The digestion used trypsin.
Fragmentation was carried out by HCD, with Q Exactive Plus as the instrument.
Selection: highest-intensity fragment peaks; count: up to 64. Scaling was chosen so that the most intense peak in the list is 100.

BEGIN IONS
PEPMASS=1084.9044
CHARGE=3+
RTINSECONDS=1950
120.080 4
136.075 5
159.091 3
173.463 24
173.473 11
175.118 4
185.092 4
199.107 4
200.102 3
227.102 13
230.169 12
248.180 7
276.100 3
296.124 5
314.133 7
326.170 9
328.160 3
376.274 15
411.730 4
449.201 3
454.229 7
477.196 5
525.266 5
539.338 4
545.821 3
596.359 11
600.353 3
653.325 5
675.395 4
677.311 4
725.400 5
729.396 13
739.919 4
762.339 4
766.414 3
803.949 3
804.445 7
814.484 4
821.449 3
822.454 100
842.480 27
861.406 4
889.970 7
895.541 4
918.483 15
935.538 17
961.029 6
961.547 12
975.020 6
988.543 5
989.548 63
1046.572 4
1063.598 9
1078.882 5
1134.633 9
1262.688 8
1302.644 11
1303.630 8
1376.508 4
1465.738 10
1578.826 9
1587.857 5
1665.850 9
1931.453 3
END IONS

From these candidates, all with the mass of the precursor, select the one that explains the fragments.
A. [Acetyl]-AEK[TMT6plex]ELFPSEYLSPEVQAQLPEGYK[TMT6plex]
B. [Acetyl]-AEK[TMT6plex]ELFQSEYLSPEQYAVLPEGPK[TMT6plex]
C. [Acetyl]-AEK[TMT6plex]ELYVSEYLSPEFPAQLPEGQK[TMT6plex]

[Acetyl]-AEK[TMT6plex]ELFPSEYLSPEVQAQLPEGYK[TMT6plex], candidate A.

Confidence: firm, 99%
Fragment ions:
376.274  y1
539.338  y2
596.359  y3
725.400  y4
822.454  y5
411.730  y5^2+
935.538  y6
1063.598  y7
1134.633  y8
1262.688  y9
1587.857  y12
600.353  b3
729.396  b4
842.480  b5
989.548  b6
1465.738  b10
1578.826  b11
1665.850  b12
804.445  y5-18
1046.572  y7-17
814.484  a5
961.547  a6
185.092  PS internal
199.107  PE-28 internal
200.102  QA internal
227.102  PE internal
296.124  PSE-18 internal
314.133  PSE internal
326.170  PEV internal
328.160  QAQ internal
454.229  PEVQ internal
477.196  PSEY internal
525.266  PEVQA internal
653.325  PEVQAQ internal
677.311  PSEYLS internal
120.080  imm F
136.075  imm Y
230.169  cleaved tag